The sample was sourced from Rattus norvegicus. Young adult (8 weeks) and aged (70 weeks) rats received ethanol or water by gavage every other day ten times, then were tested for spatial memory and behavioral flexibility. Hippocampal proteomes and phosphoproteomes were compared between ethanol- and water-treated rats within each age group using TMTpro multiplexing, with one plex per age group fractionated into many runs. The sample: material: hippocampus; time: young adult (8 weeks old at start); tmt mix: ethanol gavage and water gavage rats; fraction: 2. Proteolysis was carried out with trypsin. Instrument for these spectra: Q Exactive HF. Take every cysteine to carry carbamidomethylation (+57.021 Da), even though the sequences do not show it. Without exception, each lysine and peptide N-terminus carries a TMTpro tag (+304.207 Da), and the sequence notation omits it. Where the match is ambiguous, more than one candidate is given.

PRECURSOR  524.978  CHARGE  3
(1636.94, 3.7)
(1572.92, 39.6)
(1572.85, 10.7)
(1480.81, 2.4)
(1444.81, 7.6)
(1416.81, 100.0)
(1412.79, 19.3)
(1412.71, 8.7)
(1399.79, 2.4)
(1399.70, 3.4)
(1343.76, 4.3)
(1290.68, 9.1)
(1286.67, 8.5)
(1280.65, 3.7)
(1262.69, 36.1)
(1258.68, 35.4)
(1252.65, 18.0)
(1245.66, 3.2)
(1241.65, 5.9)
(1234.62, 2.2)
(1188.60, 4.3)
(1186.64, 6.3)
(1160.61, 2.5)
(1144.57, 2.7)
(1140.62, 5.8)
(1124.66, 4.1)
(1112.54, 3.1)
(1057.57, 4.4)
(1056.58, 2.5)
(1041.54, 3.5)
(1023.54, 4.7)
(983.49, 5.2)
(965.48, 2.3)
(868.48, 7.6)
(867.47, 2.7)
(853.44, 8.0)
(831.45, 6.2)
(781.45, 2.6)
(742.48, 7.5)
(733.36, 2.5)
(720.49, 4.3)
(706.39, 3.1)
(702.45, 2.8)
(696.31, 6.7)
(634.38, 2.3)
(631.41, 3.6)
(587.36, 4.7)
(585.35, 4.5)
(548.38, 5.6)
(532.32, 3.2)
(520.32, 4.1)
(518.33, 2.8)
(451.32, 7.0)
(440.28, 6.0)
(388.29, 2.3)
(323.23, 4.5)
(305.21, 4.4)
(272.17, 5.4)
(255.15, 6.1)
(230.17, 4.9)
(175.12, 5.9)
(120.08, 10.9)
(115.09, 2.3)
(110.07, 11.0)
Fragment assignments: none made
Suggested sequence: no confident match
Neutral mass: 1571.912 Da